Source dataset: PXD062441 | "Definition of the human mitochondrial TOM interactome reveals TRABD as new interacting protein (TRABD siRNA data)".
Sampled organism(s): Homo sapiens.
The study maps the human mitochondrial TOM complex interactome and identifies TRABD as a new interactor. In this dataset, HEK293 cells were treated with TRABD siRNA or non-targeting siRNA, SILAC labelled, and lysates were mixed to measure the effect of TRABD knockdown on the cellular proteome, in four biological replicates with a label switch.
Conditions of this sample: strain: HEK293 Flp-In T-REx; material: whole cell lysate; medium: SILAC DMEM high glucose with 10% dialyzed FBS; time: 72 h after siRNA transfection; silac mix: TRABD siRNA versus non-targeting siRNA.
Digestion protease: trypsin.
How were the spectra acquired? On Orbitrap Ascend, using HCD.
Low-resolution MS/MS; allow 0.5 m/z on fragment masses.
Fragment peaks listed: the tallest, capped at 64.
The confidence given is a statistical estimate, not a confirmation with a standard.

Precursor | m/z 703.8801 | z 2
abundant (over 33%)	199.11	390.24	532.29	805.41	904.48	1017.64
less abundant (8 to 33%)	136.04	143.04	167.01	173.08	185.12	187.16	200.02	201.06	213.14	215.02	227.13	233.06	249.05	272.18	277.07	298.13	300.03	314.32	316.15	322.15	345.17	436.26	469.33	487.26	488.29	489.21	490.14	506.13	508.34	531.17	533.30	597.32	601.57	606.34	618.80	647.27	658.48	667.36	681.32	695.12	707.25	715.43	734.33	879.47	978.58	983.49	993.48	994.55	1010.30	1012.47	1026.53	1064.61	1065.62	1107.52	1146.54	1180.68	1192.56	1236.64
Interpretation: ILYIVASDPYSR[Label:13C(6)15N(4)]
Conf.: 99%
Other possibilities: none found
Modifications: a heavy SILAC label on R12
Chemical formula: C59[13C]6H101N11[15N]4O19
Calculated mass: 1405.7481 Da
Backbone bonds with an ion: 9 of 11
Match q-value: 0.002
From protein: E3 ubiquitin-protein ligase HECTD1 (HECTD1, Q9ULT8)
Residues: 2006-2017
Peak annotations: 136.04 = imm(Y), 185.12 = y1, 199.11 = a2, 227.13 = b2, 272.18 = y2, 390.24 = b3, 532.29 = y4, 533.30 = y4 isotope, 647.27 = y5, 695.12 = precursor-H2O^2, 734.33 = y6, 805.41 = y7, 904.48 = y8, 1017.64 = y9, 1180.68 = y10